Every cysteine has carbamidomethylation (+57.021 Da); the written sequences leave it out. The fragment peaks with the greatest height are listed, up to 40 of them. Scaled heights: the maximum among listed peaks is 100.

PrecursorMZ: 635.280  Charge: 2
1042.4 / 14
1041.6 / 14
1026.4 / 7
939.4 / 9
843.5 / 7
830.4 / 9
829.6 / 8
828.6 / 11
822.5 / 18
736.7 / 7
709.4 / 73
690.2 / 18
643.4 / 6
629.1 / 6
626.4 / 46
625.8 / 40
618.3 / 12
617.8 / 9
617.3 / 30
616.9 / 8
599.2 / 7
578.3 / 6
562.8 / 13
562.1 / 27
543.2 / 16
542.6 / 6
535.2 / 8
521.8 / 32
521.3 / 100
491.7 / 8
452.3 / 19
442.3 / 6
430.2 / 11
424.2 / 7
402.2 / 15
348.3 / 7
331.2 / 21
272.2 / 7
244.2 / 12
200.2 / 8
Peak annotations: 244.2 y2 | 331.2 y3 | 402.2 y4 | 430.2 b4-H2O | 491.7 y8++ | 535.2 y9++ | 543.2 b5-H2O | 562.1 y5 | 626.4 precursor-H2O++ | 690.2 b6-H2O | 709.4 y6 | 822.5 y7 | 939.4 b8 | 1026.4 b9
Interpretation: EASCIFCASPK
Chance of being right: 0.99
Monoisotopic mass: 1268.5529 Da
Intensity explained: 42%
Bond coverage: 8 of 10
From protein: S-formylglutathione hydrolase (AB1Y20_017580, A0AB34JN16)
Measured neutral mass: 1268.545 Da
Order not shown by the fragments: E1-A2, P10-K11

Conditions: The sample was prepared from Prymnesium parvum. Sample details: strain: 12B1; material: lyophilized cell pellet; extract: tryptic peptides (urea/SDS lysate). The peptides come from proteins digested with trypsin. Fragment spectra were generated by CID and measured on Orbitrap Fusion. Fragment masses are of low resolution, good to about 0.5 m/z.